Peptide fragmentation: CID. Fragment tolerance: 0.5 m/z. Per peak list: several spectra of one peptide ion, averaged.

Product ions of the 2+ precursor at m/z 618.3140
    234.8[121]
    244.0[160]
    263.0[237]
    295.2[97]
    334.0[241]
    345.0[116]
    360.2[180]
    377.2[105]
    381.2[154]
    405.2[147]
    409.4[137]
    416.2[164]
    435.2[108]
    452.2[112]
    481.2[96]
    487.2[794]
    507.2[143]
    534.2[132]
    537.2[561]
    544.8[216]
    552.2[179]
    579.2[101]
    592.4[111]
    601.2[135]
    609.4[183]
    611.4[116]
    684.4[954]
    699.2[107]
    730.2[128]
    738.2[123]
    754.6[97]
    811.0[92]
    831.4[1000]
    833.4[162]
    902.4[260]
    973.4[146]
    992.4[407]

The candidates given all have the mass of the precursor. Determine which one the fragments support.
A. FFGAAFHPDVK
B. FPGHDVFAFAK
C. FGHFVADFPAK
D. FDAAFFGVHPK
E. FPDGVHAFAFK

D = FDAAFFGVHPK.

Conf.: confident
Annotation:
- 244.0: y2
- 263.0: b2
- 334.0: b3
- 377.2: a4
- 381.2: y3
- 405.2: b4
- 416.2: y7 2+
- 487.2: y9 2+
- 534.2: b5-H2O
- 537.2: y5
- 544.8: y10 2+
- 552.2: b5
- 609.4: prec-H2O 2+
- 684.4: y6
- 699.2: b6
- 738.2: b7-H2O
- 831.4: y7
- 902.4: y8
- 973.4: y9
- 992.4: b9